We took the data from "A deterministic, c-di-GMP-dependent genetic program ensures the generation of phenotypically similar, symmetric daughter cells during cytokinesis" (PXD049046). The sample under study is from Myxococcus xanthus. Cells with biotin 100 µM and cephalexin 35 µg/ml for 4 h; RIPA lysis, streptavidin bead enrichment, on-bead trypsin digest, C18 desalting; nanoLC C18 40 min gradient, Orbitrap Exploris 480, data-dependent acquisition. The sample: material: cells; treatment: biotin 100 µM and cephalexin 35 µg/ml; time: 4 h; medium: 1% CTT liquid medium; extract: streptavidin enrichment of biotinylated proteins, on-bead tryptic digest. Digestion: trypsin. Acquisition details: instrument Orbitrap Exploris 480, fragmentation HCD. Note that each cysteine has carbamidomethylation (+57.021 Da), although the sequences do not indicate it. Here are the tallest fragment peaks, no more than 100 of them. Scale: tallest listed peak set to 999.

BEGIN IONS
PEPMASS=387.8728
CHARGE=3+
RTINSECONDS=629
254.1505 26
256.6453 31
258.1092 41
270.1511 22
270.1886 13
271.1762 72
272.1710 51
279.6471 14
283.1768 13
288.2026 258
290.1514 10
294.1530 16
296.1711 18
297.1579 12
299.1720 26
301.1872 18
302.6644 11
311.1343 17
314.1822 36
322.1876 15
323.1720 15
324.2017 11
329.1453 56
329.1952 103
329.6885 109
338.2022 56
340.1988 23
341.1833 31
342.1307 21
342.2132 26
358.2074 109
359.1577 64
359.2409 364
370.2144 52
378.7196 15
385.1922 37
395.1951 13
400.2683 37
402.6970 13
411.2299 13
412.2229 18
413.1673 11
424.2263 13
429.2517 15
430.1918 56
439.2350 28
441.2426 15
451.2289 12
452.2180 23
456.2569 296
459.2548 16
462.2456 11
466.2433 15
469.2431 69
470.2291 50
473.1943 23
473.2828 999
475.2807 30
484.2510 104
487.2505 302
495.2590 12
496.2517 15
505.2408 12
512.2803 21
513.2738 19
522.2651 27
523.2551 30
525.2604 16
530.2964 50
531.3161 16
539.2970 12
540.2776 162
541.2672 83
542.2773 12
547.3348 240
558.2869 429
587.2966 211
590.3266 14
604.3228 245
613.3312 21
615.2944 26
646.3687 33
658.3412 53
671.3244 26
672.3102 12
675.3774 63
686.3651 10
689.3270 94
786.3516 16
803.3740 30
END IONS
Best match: KTQEAMNAIR (very high, 99%)
Modifications: none | Molecular formula: C47H84N16O16S | Calculated monoisotopic mass: 1160.5972 Da | Explained intensity: 69%
Explained peaks: {"258.11": "internal-QE", "271.18": "y2-NH3", "279.65": "b5 2+", "288.20": "y2", "294.15": "y5-NH3 2+", "299.17": "internal-NAI", "302.66": "y5 2+", "311.13": "internal-QEA-H2O", "329.15": "internal-QEA", "340.20": "b3-H2O", "341.18": "b3-NH3", "342.21": "y3-NH3", "358.21": "b3", "359.16": "internal-TQE", "359.24": "y3", "430.19": "internal-TQEA", "456.26": "y4-NH3", "459.25": "a4", "469.24": "b4-H2O", "470.23": "b4-NH3", "473.28": "y4", "487.25": "b4", "530.30": "a5", "540.28": "b5-H2O", "558.29": "b5", "587.30": "y5-NH3", "604.32": "y5", "689.33": "b6", "786.35": "b7-NH3", "803.37": "b7"}